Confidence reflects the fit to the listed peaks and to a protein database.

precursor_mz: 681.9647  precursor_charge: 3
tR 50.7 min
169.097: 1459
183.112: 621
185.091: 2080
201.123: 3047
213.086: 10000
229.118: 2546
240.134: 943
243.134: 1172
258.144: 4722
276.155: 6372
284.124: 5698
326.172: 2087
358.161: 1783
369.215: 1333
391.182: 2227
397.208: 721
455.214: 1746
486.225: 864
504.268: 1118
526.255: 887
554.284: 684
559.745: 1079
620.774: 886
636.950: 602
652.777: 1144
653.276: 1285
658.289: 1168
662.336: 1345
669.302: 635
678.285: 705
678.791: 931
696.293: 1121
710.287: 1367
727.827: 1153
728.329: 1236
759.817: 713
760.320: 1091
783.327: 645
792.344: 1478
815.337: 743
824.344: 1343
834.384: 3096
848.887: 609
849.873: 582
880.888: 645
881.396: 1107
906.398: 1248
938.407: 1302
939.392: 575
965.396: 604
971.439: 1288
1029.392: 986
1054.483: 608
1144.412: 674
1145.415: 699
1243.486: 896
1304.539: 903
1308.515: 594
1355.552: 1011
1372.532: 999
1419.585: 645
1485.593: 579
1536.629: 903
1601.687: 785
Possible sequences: {"APDLEVDGEM[Oxidation]HGDSALDEK": "secure, 99%"}
Modifications: oxidation on M10 | Elemental formula: C83H130N22O36S | Theoretical neutral mass: 2042.8739 Da | Matched intensity: 85% | From protein: Fused malic enzyme oxidoreductase phosphotransacetylase (maeB1, Q1LIV8) | Protein's organism: Cupriavidus metallidurans
Matched peaks:
169.097,b_2
185.091,internal PD-CO
201.123,internal DL-CO
213.086,internal PD
229.118,internal DL
243.134,internal LE
258.144,y_2-H2O
276.155,y_2
284.124,b_3
326.172,internal PDL
358.161,internal DLE
369.215,a_4
391.182,y_3
397.208,b_4
455.214,internal PDLE
486.225,y_9 2+
504.268,y_4
526.255,b_5
554.284,internal PDLEV
559.745,y_10 2+
620.774,y_12-CH4SO 2+
652.777,y_12 2+
653.276,y_12 2+ isotope
658.289,y_18 3+
662.336,y_6
678.285,y_13-CH4SO 2+
678.791,y_13-CH4SO 2+ isotope
710.287,y_13 2+
727.827,y_14-CH4SO 2+
728.329,y_14-CH4SO 2+ isotope
759.817,y_14 2+
760.320,y_14 2+ isotope
792.344,y_15-CH4SO 2+
815.337,y_15-H2O 2+
824.344,y_15 2+
834.384,y_8
848.887,y_16-CH4SO 2+
880.888,y_16 2+
881.396,y_16 2+ isotope
906.398,y_17-CH4SO 2+
938.407,y_17 2+
971.439,y_9
1054.483,y_10-CH4SO
1304.539,y_12
1419.585,y_13

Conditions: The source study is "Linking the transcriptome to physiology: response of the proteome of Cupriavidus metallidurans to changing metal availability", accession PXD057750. Biological source: Cupriavidus metallidurans CH34. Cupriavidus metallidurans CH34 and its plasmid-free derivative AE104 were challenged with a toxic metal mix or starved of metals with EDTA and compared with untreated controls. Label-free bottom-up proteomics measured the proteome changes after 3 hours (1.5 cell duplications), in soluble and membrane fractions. Sample details: medium: Tris-buffered mineral salt medium with sodium gluconate. Proteins were cut into peptides with trypsin. Peptides were fragmented with HCD and the spectra were recorded on Orbitrap Exploris 480.